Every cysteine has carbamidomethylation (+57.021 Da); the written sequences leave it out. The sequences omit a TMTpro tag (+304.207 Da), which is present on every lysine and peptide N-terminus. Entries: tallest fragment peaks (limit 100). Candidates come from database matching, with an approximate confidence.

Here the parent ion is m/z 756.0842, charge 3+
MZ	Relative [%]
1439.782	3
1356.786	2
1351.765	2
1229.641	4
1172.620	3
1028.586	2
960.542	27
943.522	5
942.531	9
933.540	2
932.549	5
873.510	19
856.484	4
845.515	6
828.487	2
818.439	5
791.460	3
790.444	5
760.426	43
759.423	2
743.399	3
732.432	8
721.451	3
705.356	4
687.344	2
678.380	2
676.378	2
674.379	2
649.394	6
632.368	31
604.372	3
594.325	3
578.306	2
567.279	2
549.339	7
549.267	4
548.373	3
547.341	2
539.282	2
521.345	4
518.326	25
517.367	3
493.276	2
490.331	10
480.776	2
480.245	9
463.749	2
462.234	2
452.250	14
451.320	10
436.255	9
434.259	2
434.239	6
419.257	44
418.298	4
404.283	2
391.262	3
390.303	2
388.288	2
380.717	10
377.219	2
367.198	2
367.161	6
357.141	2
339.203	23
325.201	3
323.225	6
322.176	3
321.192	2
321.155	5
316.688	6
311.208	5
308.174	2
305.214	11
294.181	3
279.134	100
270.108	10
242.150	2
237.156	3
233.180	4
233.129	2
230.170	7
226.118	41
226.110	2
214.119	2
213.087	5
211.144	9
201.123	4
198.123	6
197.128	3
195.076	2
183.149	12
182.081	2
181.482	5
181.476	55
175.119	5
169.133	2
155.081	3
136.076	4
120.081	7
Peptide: NVNQLSPDGPLPQLPLPY (prob. 99%)
Mods: only the fixed ones; Theoretical neutral mass: 2265.2330 Da; Error: -1.0 ppm; Share of listed intensity explained: 66%; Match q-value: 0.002; Protein match: Trafficking protein particle complex 8 (Trappc8, A0A286YCX6); Precursor neutral mass: 2265.231 Da; Cleavage: one end was not made by the enzyme
Peaks accounted for: 136.076 Imm-Y, 155.081 int GP, 182.081 y1, 183.149 int PL-28, 198.123 int PQ-28, 201.123 int LS, 211.144 int PL, 213.087 int PD, 214.119 int VN, 226.118 int PQ, 242.150 int QL, 270.108 int PDG, 279.134 y2, 305.214 intact tag, 339.203 int LPQ, 357.141 int SPDG, 367.161 int PDGP, 391.262 a1, 419.257 b1, 436.255 int PLPQ, 480.245 int PDGPL, 490.331 a2, 518.326 b2, 549.339 int PLPQL, 604.372 a3, 632.368 b3, 732.432 a4, 743.399 b4-17, 760.426 b4, 845.515 a5, 856.484 b5-17, 873.510 b5, 932.549 a6, 942.531 b6-18, 943.522 b6-17, 960.542 b6, 1172.620 b8, 1229.641 b9, 1439.782 b11

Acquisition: Organisms in this study: Homo sapiens and Mus musculus. Sample conditions: run type: fraction series; material: hippocampus; tmt channels: wild type and Crbn knockout mice (4 each); fraction: 14. The protein sample was treated with trypsin for digestion. MS2 spectra: HCD, acquired on Orbitrap Eclipse.